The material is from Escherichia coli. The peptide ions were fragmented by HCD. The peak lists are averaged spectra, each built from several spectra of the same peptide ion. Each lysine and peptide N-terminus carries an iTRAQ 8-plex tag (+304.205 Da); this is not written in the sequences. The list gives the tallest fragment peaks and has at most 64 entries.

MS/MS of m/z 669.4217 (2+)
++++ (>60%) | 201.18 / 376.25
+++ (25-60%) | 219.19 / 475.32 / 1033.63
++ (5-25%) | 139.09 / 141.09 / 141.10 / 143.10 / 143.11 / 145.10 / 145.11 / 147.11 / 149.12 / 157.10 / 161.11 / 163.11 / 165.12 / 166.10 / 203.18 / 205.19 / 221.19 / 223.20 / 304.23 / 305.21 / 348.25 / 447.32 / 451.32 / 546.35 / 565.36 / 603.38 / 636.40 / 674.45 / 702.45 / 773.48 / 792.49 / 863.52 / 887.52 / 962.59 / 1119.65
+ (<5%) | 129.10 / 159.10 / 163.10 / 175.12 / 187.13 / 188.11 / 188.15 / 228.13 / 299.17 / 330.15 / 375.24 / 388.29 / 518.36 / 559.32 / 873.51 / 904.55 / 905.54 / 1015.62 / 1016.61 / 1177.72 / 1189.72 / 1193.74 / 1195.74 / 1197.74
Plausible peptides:
1. AVAGVANK [0.99]
Modifications: only the fixed ones; Monoisotopic mass: 1336.8288 Da; Share of listed intensity explained: 46%; Bonds covered: 7 of 7; Protein: Molybdenum cofactor biosynthesis protein B (moaB, P0AEZ9); Protein positions: 123-130; Taxon: Escherichia coli; Stretches of unproven order: none
Fragment matches: 129.10 = internal GV-CO; 157.10 = internal GV; 228.13 = internal VAG; 299.17 = internal AGVA; 305.21 = whole tag; 348.25 = a1; 376.25 = b1; 447.32 = a2; 451.32 = y1; 475.32 = b2; 518.36 = a3; 546.35 = b3; 565.36 = y2; 603.38 = b4; 636.40 = y3; 674.45 = a5; 702.45 = b5; 773.48 = b6; 792.49 = y5; 863.52 = y6; 887.52 = b7; 962.59 = y7